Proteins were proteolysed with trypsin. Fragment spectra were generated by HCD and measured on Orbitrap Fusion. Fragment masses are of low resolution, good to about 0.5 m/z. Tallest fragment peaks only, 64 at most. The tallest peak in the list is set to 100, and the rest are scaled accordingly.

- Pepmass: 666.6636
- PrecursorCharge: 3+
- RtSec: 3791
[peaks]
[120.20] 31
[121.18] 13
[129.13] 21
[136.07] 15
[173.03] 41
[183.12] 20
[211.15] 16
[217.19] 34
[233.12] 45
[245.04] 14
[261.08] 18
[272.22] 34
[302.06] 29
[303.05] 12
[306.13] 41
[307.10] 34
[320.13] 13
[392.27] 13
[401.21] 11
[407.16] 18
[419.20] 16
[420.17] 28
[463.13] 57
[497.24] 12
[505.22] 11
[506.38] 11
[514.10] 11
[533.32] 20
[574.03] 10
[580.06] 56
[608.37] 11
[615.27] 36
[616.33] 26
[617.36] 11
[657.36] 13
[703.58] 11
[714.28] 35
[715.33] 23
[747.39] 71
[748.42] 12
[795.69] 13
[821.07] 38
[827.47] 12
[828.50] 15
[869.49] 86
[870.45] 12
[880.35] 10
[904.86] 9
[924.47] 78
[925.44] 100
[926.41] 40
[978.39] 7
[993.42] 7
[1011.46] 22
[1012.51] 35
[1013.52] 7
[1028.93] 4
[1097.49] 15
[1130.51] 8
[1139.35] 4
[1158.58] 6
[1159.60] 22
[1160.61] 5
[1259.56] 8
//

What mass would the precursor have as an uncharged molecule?
In daltons, 1996.969, from (m/z − 1.00728) × 3.

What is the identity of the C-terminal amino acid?
E, that is, glutamate.

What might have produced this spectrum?
1. FLPFSFEHIREGKFDE (confidence 99%)

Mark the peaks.
- imm(F), 120.20
- a2, 233.12
- y2-H2O, 245.04
- b2, 261.08
- y8(2+), 497.24
- b4, 505.22
- y14(3+), 580.06
- y12(2+), 747.39
- y13(2+), 821.07
- y14(2+), 869.49
- y7, 880.35
- y8, 993.42
- y9, 1130.51
- y10, 1259.56

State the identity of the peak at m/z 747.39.
The ion y12(2+) accounts for m/z 747.39: the last 12 residues (SFEHIREGKFDE), charge 2+.